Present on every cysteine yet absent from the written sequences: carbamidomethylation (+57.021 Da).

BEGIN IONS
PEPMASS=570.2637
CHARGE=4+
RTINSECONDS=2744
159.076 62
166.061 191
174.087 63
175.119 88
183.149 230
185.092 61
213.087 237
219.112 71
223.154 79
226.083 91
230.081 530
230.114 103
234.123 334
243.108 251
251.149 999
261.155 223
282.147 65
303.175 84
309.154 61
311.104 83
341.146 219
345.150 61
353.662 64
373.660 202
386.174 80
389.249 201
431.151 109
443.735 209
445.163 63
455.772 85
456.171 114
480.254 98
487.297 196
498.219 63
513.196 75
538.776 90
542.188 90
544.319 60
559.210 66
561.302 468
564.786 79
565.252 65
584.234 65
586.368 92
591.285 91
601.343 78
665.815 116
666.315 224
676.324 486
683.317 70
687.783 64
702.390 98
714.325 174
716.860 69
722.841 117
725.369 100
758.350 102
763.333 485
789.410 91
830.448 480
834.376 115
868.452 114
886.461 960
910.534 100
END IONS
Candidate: LHPDQDGANSDNQPIDGDKNK
Conf.: 0.99
Molecular formula: C92H144N30O38; Error: -0.0 ppm; Bonds covered: 13 of 20; Protein match: PDZ domain-containing protein (TRIADDRAFT_13274, B3RY40); Neutral mass: 2277.026 Da
Labelled peaks: 185.092 -> PD-28 internal, 213.087 -> PD internal, 223.154 -> a2, 243.108 -> NQ internal, 251.149 -> b2, 261.155 -> y2, 341.146 -> PDQ internal, 345.150 -> b6-17(2+), 353.662 -> b6(2+), 373.660 -> b7-17(2+), 389.249 -> y3, 431.151 -> NSDN internal, 443.735 -> y8(2+), 456.171 -> PDQD internal, 498.219 -> PIDGD internal, 513.196 -> PDQDG internal, 561.302 -> y5, 564.786 -> y10(2+), 584.234 -> PDQDGA internal, 591.285 -> b5, 665.815 -> y12(2+), 676.324 -> y6, 687.783 -> b13-18(2+), 714.325 -> y13-17(2+), 722.841 -> y13(2+), 758.350 -> y14(2+), 763.333 -> b7, 789.410 -> y7, 834.376 -> b8, 868.452 -> y8-18, 886.461 -> y8
Probable second peptide in the scan: YM[+15.9949]QTGIQQR (2+, m/z 570.78): 175.119 -> y1, 303.175 -> y2, 311.104 -> b2, 544.319 -> y4, 601.343 -> y5, 702.390 -> y6, 830.448 -> y7

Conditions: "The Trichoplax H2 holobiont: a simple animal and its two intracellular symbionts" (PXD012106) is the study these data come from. Species sampled: Trichoplax sp. H2. Sample conditions: material: whole animals. Enzyme: trypsin. The mass spectrometer used was Q Exactive, with HCD as the fragmentation method.